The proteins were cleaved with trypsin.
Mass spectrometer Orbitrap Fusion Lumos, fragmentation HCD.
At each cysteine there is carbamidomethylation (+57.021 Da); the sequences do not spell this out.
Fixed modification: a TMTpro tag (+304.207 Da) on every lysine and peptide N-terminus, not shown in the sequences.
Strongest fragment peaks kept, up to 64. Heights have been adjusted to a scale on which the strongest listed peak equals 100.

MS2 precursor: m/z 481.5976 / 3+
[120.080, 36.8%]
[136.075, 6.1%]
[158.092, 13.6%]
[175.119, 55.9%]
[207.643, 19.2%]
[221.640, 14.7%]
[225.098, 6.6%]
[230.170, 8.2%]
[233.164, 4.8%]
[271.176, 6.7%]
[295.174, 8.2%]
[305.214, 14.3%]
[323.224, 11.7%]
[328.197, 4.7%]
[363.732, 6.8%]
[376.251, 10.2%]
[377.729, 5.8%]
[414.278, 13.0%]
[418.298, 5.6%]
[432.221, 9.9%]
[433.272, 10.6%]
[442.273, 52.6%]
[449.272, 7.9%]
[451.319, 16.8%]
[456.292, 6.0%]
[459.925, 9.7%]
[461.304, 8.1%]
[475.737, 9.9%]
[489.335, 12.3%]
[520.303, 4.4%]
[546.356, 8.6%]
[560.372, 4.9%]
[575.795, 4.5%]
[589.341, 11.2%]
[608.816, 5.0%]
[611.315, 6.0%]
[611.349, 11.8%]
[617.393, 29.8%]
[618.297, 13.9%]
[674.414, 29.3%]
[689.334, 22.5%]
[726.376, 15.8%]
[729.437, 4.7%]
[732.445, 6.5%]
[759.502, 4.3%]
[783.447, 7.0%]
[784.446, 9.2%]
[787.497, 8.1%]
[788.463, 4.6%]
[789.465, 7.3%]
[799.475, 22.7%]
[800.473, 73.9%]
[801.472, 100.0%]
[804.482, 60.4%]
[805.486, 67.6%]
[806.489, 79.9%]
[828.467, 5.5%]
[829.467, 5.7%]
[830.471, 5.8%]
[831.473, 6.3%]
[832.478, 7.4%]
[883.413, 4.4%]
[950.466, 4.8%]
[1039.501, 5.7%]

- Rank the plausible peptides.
  VGVGHAGEWAR (confidence 99%)

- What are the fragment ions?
  y1-NH3+ 158.092, y1+ 175.119, whole tag 305.214, b5++ 377.729, b2+ 461.304, b3+ 560.372, b4+ 617.393, y5+ 618.297, y6+ 689.334, y8+ 883.413, y10+ 1039.501

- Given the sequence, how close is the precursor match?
  The deviation from the calculated m/z of 481.5990 is -2.8 ppm.

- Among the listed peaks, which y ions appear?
  y1, y5, y6, y8 and y10.

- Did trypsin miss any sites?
  No missed cleavages.

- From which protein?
  DNA-3-methyladenine glycosylase (MPG, P29372), residues 262 to 272.